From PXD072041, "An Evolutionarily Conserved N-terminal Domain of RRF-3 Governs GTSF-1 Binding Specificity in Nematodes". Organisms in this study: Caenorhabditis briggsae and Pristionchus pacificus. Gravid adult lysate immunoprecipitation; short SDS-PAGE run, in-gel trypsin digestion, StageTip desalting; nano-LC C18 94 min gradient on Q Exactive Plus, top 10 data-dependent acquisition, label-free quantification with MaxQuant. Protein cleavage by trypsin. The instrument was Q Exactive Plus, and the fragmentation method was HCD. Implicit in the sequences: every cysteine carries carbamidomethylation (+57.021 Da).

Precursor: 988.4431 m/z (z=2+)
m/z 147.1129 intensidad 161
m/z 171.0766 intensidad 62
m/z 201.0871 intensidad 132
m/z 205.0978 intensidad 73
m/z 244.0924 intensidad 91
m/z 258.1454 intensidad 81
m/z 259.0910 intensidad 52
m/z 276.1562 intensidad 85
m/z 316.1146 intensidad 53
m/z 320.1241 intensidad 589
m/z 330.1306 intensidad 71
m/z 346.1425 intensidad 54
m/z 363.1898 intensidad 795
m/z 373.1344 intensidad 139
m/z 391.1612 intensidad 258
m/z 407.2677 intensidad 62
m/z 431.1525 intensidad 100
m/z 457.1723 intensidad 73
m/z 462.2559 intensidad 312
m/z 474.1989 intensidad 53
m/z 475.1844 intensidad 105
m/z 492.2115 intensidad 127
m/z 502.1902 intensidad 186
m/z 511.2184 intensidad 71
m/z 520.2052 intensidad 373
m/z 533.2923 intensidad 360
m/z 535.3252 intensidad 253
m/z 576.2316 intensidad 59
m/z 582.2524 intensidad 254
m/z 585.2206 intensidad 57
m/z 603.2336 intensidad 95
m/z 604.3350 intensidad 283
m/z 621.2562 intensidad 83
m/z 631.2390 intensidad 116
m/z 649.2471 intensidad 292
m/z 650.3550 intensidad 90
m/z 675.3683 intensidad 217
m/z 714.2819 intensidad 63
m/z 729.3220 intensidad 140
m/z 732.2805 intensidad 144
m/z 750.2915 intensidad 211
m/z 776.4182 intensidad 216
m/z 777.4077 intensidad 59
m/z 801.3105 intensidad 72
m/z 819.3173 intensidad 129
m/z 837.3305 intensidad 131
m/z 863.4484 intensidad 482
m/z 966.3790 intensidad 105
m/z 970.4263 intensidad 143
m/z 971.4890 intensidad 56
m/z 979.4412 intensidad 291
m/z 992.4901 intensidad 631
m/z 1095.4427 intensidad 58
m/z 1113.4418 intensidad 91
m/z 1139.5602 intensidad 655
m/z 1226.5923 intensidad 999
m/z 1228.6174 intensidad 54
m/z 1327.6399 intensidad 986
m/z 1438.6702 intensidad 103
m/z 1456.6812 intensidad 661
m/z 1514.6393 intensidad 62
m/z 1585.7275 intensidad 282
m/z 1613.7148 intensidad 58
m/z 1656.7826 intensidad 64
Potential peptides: {"FGDAEETSFESTAAAVSEK": "high"}
Formula: C84H126N20O35 | Error: +1.1 ppm | Share of listed intensity explained: 84% | Measured neutral mass: 1974.872 Da
Marked peaks:
* 147.1129 = y1+
* 201.0871 = internal AE
* 205.0978 = b2+
* 244.0924 = internal GDA
* 258.1454 = y2-H2O+
* 259.0910 = internal EE
* 276.1562 = y2+
* 316.1146 = internal DAE
* 320.1241 = b3+
* 330.1306 = internal AEE
* 363.1898 = y3+
* 373.1344 = internal GDAE
* 391.1612 = b4+
* 462.2559 = y4+
* 492.2115 = a5+
* 502.1902 = b5-H2O+
* 520.2052 = b5+
* 533.2923 = y5+
* 604.3350 = y6+
* 621.2562 = a6+
* 631.2390 = b6-H2O+
* 649.2471 = b6+
* 675.3683 = y7+
* 732.2805 = b7-H2O+
* 750.2915 = b7+
* 776.4182 = y8+
* 819.3173 = b8-H2O+
* 837.3305 = b8+
* 863.4484 = y9+
* 966.3790 = b9-H2O+
* 979.4412 = precursor-H2O++
* 992.4901 = y10+
* 1113.4418 = b10+
* 1139.5602 = y11+
* 1226.5923 = y12+
* 1327.6399 = y13+
* 1438.6702 = y14-H2O+
* 1456.6812 = y14+
* 1514.6393 = b15+
* 1585.7275 = y15+
* 1613.7148 = b16+